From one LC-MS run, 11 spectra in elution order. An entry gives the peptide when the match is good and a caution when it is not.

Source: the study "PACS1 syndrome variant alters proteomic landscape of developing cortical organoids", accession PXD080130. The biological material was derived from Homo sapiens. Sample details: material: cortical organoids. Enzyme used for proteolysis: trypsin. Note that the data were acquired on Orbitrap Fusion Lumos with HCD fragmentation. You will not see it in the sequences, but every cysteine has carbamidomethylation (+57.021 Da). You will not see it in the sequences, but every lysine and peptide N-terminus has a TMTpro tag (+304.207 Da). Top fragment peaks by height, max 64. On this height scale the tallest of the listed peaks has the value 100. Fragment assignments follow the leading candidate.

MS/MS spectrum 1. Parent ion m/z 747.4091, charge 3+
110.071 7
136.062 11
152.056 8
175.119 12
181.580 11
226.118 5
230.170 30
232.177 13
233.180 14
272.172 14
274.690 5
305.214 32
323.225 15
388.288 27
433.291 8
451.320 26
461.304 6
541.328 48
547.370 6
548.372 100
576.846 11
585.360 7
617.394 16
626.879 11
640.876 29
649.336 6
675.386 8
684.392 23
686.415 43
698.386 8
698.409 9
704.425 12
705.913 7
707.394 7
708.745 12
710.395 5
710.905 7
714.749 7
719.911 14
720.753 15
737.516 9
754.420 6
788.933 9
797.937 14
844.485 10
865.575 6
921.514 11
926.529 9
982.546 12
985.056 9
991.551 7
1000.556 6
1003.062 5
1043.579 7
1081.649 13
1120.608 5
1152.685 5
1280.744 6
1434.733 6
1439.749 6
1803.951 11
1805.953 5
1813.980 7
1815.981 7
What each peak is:
* 548.37 = y2
* 541.33 = b4++
* 305.21 = intact tag
* 640.88 = b6++
* 451.32 = y1
* 684.39 = b7++
* 617.39 = y3-H3PO4
* 797.94 = b10-H3PO4++
* 719.91 = b8++
* 1081.65 = b4
* 704.43 = y4-H3PO4
* 576.85 = b5++
* 737.52 = b1
* 675.39 = b7-H2O++
* 433.29 = b2++
* 710.91 = b8-H2O++
* 714.75 = parent-H3PO4+++
* 1280.74 = b6
* 754.42 = b9-H2O++
* 865.58 = b2
* 1120.61 = parent++
* 1152.69 = b5
* 274.69 = y2++
Best candidate: KQTDAQSASS(+79.97)PK
ID confidence: 90%
Also possible: KQTDAQSAS(+79.97)SPK (10%)
Precursor error: +1.1 ppm | Bond coverage: 9 of 11 | Precursor neutral mass: 2239.205 Da | Stretches of unproven order: T3-D4, S9-S10

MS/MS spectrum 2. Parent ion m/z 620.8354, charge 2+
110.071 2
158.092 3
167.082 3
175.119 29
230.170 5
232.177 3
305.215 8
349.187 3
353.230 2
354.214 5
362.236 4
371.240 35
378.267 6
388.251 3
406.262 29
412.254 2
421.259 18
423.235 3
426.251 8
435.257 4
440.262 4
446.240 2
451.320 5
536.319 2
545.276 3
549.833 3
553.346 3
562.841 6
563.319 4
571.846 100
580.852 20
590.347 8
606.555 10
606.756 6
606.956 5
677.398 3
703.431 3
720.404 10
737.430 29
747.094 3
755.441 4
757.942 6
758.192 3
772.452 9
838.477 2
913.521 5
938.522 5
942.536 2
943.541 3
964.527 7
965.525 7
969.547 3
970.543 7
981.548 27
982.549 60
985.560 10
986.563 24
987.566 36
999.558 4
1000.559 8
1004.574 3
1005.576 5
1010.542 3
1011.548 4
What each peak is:
* 571.85 = parent-H3PO4++
* 371.24 = y3
* 175.12 = y1
* 737.43 = y7-H3PO4
* 406.26 = b1
* 772.45 = b5-H3PO4
* 590.35 = b3
* 305.22 = intact tag
* 378.27 = a1
* 354.21 = y3-NH3
* 440.26 = y4-H3PO4
* 553.35 = y5-H3PO4
* 158.09 = y1-NH3
* 703.43 = b4
* 353.23 = y3-H2O
Best candidate: TPSIS(+79.97)PVR
ID confidence: 99%
Precursor error: +1.1 ppm | Bond coverage: 5 of 7 | Precursor neutral mass: 1239.656 Da | Stretches of unproven order: P2-S3, P6-V7

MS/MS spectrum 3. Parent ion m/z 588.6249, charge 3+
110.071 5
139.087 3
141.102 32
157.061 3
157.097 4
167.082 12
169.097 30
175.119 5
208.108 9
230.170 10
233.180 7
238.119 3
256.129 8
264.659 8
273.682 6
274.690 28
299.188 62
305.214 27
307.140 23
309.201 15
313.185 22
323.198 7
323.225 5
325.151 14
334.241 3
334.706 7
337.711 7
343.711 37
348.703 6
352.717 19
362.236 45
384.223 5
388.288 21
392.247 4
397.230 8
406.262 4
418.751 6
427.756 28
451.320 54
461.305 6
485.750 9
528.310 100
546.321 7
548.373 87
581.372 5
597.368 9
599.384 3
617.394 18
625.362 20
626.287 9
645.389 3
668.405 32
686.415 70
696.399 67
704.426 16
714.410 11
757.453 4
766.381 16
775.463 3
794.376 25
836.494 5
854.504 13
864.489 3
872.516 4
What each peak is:
* 528.31 = b3-H3PO4
* 548.37 = y2
* 696.40 = b5-H3PO4
* 451.32 = y1
* 362.24 = b1
* 141.10 = int PA-CO
* 169.10 = int PA
* 274.69 = y2++
* 305.21 = intact tag
* 794.38 = b5
* 625.36 = b4-H3PO4
* 352.72 = y4-H3PO4++
* 617.39 = y3-H3PO4
* 704.43 = y4-H3PO4
* 766.38 = a5
* 309.20 = y3-H3PO4++
* 626.29 = b3
* 485.75 = y6++
* 256.13 = int PAS
* 872.52 = y6-H3PO4
* 864.49 = b7-H3PO4
* 775.46 = y5-H3PO4
* 238.12 = int PAS-H2O
* 334.24 = a1
Best candidate: GPS(+79.97)PAPASS(+79.97)PK
ID confidence: 99%
Precursor error: -1.4 ppm | Bond coverage: 5 of 10 | Precursor neutral mass: 1762.853 Da | Stretches of unproven order: P2-S3, P4-A5, P6-S9

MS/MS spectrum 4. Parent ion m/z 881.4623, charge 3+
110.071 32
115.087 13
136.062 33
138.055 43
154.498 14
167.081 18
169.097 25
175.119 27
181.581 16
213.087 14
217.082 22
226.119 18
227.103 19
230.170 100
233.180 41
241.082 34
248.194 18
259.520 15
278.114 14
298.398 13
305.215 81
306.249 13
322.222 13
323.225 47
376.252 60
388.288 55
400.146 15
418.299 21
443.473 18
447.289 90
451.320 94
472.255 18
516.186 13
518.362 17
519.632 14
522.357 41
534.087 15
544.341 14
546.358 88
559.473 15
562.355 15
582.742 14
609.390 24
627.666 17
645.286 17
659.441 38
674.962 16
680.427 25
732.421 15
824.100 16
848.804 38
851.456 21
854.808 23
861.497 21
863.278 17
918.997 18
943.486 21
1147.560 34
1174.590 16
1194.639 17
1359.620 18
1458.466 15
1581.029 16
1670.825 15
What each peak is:
* 451.32 = y1
* 447.29 = b2
* 546.36 = b3
* 305.22 = intact tag
* 376.25 = b1
* 522.36 = y2
* 848.80 = parent-H3PO4+++
* 659.44 = b4
* 680.43 = y4
* 609.39 = y3
* 943.49 = y12-H3PO4++
* 861.50 = b6
* 518.36 = a3
* 1174.59 = b9-H3PO4
Best candidate: AAVLSDS(+79.97)EDEEKASAK
ID confidence: 75%
Also possible: AAVLS(+79.97)DSEDEEKASAK (20%)
Precursor neutral mass: 2641.365 Da

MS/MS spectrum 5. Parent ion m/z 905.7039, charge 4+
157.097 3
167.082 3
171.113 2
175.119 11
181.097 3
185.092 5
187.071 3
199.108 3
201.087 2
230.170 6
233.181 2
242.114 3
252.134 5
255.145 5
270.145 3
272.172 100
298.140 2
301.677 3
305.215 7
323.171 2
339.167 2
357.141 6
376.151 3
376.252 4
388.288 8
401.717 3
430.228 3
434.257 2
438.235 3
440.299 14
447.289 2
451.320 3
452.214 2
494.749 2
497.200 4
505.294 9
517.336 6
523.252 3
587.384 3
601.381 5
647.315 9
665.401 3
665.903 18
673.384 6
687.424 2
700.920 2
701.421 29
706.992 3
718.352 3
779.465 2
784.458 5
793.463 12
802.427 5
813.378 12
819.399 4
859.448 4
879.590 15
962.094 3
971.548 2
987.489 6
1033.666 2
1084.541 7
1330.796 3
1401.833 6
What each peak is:
* 272.17 = y2
* 701.42 = b9++
* 665.90 = b8++
* 879.59 = b3
* 440.30 = b3++
* 793.46 = b11++
* 175.12 = y1
* 647.32 = y5
* 1084.54 = y10
* 305.22 = intact tag
* 987.49 = y9
* 1401.83 = b9
* 357.14 = int PSGD
* 517.34 = b5++
* 601.38 = b7++
* 784.46 = b11-H2O++
* 185.09 = int PS
* 255.15 = y2-NH3
* 252.13 = int PGP
* 376.25 = b1
* 819.40 = y7
* 187.07 = int DA
* 270.15 = int PTA
* 523.25 = int PGPAEA
* 1330.80 = b8
* 167.08 = int PS-H2O
* 376.15 = int PYD
* 199.11 = int PT
* 181.10 = int PT-H2O
* 718.35 = y6
* 157.10 = int PS-CO
* 242.11 = int PSG
* 438.24 = int PPATA
* 587.38 = int KPG
* 971.55 = b15++
* 201.09 = int AE
* 447.29 = b2
* 298.14 = int PAE
* 452.21 = int PGPAE
* 323.17 = int PGPA
* 171.11 = int PT-CO
* 1033.67 = b5
Best candidate: AAKPGPAEAPSPTASPSGDAS(+79.97)PPATAPYDPR
ID confidence: 70%
Also possible: AAKPGPAEAPSPTASPS(+79.97)GDASPPATAPYDPR (10%); AAKPGPAEAPS(+79.97)PTASPSGDASPPATAPYDPR (10%); AAKPGPAEAPSPTAS(+79.97)PSGDASPPATAPYDPR (10%)
Precursor neutral mass: 3618.786 Da

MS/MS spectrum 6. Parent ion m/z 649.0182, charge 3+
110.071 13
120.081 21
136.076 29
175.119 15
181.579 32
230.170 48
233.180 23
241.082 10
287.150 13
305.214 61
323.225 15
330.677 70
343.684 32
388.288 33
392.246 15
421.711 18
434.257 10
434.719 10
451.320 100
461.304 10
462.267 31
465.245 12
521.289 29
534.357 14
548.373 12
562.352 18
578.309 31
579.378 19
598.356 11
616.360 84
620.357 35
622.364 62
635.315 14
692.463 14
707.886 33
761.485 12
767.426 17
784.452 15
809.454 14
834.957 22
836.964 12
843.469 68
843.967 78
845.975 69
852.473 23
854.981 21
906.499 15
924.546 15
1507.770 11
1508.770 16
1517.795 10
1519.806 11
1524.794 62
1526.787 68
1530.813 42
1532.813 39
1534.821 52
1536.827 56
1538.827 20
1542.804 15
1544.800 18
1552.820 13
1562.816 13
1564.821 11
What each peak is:
* 451.32 = y1
* 616.36 = parent-H3PO4+++
* 305.21 = intact tag
* 620.36 = b3
* 578.31 = b7-H3PO4++
* 462.27 = b5++
* 521.29 = b2
* 136.08 = Y immonium
* 120.08 = F immonium
* 579.38 = y2
* 562.35 = y2-NH3
* 767.43 = b4
* 924.55 = y5-H3PO4
* 392.25 = b1
* 906.50 = b5-NH3
* 692.46 = y3
* 761.49 = y4-H3PO4
Best candidate: SEVFRYS(+79.97)LQK
ID confidence: 99%
Precursor error: -2.0 ppm | Bond coverage: 8 of 9 | Precursor neutral mass: 1944.033 Da | Stretches of unproven order: Y6-S7

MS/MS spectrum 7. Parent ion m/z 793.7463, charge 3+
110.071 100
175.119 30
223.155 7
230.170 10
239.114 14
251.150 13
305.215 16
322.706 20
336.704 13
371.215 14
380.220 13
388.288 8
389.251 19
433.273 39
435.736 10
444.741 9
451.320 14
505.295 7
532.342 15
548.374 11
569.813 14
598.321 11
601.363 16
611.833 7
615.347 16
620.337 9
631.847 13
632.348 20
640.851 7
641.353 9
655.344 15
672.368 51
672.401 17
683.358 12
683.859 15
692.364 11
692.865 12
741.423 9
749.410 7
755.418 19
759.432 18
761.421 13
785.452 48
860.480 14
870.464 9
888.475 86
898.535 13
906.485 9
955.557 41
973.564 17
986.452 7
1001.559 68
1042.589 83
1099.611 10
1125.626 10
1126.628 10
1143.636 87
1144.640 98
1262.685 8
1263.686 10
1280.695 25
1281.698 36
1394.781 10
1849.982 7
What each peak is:
* 110.07 = H immonium
* 1144.64 = y11 iso1
* 1143.64 = y11
* 888.48 = b6-H3PO4
* 1042.59 = y10
* 1001.56 = b7-H3PO4
* 672.37 = y6
* 785.45 = y7
* 955.56 = y9
* 433.27 = b1
* 1281.70 = y12 iso1
* 175.12 = y1
* 1280.70 = y12
* 389.25 = y3
* 759.43 = b5-H3PO4
* 672.40 = b4-H3PO4
* 305.22 = intact tag
* 615.35 = y5
* 601.36 = b3-H3PO4
* 655.34 = y6-NH3
* 532.34 = b2
* 239.11 = int HT
* 569.81 = b8-H3PO4++
* 251.15 = int LH
* 898.54 = y8
* 631.85 = y12-H2O++
* 692.87 = b11-H3PO4++ iso1
* 598.32 = y5-NH3
* 692.36 = b11-H3PO4++
* 1126.63 = y11-H2O iso1
* 1125.63 = y11-H2O
* 1263.69 = y12-H2O iso1
* 641.35 = y12++ iso1
* 620.34 = b9-H3PO4++
* 1262.69 = y12-H2O
* 986.45 = b6
* 640.85 = y12++
* 223.16 = int LH-CO
Best candidate: QVS(+79.97)ASELHTSGILGPETLR
ID confidence: 98%
Precursor error: +0.1 ppm | Bond coverage: 13 of 18 | Precursor neutral mass: 2378.217 Da | Stretches of unproven order: S3-E6, P15-E16, T17-L18

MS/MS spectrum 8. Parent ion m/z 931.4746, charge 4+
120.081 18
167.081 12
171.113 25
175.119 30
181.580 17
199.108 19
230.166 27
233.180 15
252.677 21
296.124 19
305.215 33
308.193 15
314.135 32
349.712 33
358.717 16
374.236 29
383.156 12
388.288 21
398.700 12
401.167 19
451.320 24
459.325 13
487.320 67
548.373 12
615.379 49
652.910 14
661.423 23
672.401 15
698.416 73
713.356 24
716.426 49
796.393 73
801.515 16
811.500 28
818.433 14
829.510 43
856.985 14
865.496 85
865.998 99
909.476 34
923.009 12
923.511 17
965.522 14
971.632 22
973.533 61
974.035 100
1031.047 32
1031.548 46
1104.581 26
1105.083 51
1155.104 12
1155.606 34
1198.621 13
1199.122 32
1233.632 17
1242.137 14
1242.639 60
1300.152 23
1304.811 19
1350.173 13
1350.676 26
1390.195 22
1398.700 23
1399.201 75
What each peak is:
* 974.04 = y14++ iso1
* 866.00 = y12++ iso1
* 865.50 = y12++
* 1399.20 = y22++ iso1
* 796.39 = b4-H2O
* 487.32 = b2-H3PO4
* 973.53 = y14++
* 1105.08 = y16++ iso1
* 615.38 = b3-H3PO4
* 716.43 = b4-H3PO4
* 1031.55 = y15++ iso1
* 829.51 = b5-H3PO4
* 909.48 = b5-H2O
* 305.22 = intact tag
* 1199.12 = y18++ iso1
* 1031.05 = y15++
* 314.14 = int PTD
* 175.12 = y1
* 1104.58 = y16++
* 1350.68 = y21++ iso1
* 171.11 = int VA
* 713.36 = b3
* 1398.70 = y22++
* 661.42 = y9++
* 1390.20 = y22-NH3++
* 971.63 = y6
* 296.12 = int PTD-H2O
* 1304.81 = y9-NH3
* 199.11 = int PT
* 401.17 = int PTDS
* 120.08 = F immonium
* 923.51 = y13++ iso1
* 1233.63 = y19-NH3++
* 856.99 = y12-NH3++
* 652.91 = y9-NH3++
* 1242.14 = y19++
* 1350.17 = y21++
* 1198.62 = y18++
* 923.01 = y13++
* 1155.10 = y17++
Best candidate: S(+79.97)LQTLPTDSSTFDTDTFCPPRPKPVAR
ID confidence: 99%
Precursor error: +0.6 ppm | Bond coverage: 14 of 26 | Precursor neutral mass: 3721.869 Da | Stretches of unproven order: S1-Q3, T4-L5, T7-D8, T16-C18, P19-R21, P22-A26

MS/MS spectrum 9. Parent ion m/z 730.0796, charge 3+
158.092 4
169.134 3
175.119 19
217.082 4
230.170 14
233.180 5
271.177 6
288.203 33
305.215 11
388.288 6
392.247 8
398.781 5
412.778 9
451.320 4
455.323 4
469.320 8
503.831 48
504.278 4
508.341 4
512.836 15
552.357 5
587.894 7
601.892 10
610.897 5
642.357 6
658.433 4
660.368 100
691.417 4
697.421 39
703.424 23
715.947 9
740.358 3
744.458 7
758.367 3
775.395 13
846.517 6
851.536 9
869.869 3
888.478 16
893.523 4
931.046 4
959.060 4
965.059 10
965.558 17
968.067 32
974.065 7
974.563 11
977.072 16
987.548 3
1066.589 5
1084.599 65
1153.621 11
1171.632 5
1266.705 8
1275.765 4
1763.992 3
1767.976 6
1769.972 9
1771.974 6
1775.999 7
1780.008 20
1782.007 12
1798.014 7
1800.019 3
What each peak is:
* 660.37 = y6
* 1084.60 = y10
* 503.83 = b4-H3PO4++
* 697.42 = parent-H3PO4+++
* 288.20 = y2
* 175.12 = y1
* 888.48 = y8
* 775.40 = y7
* 305.22 = intact tag
* 1153.62 = y11-H3PO4
* 601.89 = b6-H3PO4++
* 412.78 = b2++
* 715.95 = b8-H3PO4++
* 1266.71 = y12-H3PO4
* 469.32 = b3++
* 392.25 = b1
* 744.46 = b9-H3PO4++
* 1771.97 = b11
* 271.18 = y2-NH3
* 642.36 = y6-H2O
* 1066.59 = y10-H2O
* 552.36 = b5-H3PO4++
* 158.09 = y1-NH3
* 658.43 = b7-H3PO4++
* 217.08 = int SE
* 504.28 = y4
* 758.37 = y7-NH3
* 987.55 = y9
Best candidate: SKLS(+79.97)PVLDGVSELR
ID confidence: 99%
Precursor error: +0.4 ppm | Bond coverage: 12 of 13 | Precursor neutral mass: 2187.217 Da | Stretches of unproven order: G9-V10

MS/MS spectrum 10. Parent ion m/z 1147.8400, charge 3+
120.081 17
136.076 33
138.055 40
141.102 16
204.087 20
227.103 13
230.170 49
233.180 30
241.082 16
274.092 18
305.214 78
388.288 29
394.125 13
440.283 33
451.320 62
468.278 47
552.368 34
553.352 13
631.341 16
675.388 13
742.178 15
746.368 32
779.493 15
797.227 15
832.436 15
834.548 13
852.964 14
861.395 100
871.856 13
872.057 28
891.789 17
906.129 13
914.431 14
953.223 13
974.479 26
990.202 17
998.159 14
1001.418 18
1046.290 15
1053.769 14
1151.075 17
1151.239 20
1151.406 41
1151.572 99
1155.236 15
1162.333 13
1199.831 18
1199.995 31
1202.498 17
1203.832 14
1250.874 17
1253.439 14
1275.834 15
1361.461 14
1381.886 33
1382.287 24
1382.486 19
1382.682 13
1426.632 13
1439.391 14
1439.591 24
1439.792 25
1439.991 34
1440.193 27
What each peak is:
* 861.40 = b4
* 305.21 = intact tag
* 451.32 = y1
* 468.28 = b1
* 552.37 = y2
* 440.28 = a1
* 136.08 = Y immonium
* 746.37 = b3
* 974.48 = b5
* 120.08 = F immonium
* 631.34 = b2
* 779.49 = y4
* 553.35 = y7++
* 675.39 = y9++
* 394.13 = int YDD
Best candidate: YYDDIY(+79.97)FDS(+79.97)DSEDEDRAVQVTK
ID confidence: 40%
Also possible: YYDDIYFDS(+79.97)DS(+79.97)EDEDRAVQVTK (25%); YYDDIY(+79.97)FDSDS(+79.97)EDEDRAVQVTK (25%)
Precursor neutral mass: 3440.498 Da

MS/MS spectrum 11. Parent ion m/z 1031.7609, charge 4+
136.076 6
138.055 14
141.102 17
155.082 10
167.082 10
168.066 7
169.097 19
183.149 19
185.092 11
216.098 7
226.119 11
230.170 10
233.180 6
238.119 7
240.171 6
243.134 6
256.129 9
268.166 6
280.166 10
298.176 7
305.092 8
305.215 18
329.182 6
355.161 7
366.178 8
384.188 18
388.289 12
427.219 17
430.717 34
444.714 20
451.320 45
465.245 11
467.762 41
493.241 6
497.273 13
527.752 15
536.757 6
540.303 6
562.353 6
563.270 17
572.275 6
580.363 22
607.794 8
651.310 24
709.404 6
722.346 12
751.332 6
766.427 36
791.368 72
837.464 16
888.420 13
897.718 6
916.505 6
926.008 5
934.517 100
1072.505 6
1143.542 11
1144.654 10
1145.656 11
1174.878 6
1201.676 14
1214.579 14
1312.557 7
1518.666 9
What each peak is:
* 934.52 = y6
* 791.37 = b5-H3PO4
* 451.32 = y1
* 467.76 = y6++
* 766.43 = y4
* 651.31 = b3
* 580.36 = y2
* 169.10 = int PA
* 305.22 = intact tag
* 384.19 = int PASQ
* 141.10 = int PA-CO
* 427.22 = int PSLE
* 837.46 = y5
* 1201.68 = y9
* 1214.58 = b10-H3PO4
* 497.27 = int PASQL
* 888.42 = b6-H3PO4
* 722.35 = b4
* 465.25 = b1
* 185.09 = int PS
* 226.12 = int PAG
* 1145.66 = y8 iso1
* 1143.54 = b9-H3PO4
* 1144.65 = y8
* 280.17 = int PSL-H2O
* 167.08 = int PS-H2O
* 155.08 = int GP
* 1518.67 = b13-H3PO4
* 256.13 = int PSA
* 305.09 = int CGS
* 355.16 = int PAGE
* 216.10 = int SQ
* 298.18 = int PSL
* 1312.56 = b10
* 238.12 = int PSA-H2O
* 243.13 = int LE
* 268.17 = int LGP
* 1072.51 = b8-H3PO4
* 329.18 = int SQL
* 916.51 = y6-H2O
* 540.30 = int PSLEL
* 562.35 = y2-H2O
* 709.40 = y3
Best candidate: CGEAS(+79.97)PPSAACGSPASQLVATPSLELGPIPAGEEK
ID confidence: 99%
Precursor error: +0.1 ppm | Bond coverage: 12 of 34 | Precursor neutral mass: 4123.014 Da | Stretches of unproven order: G2-E3, S5-A10, C11-L26, P28-I29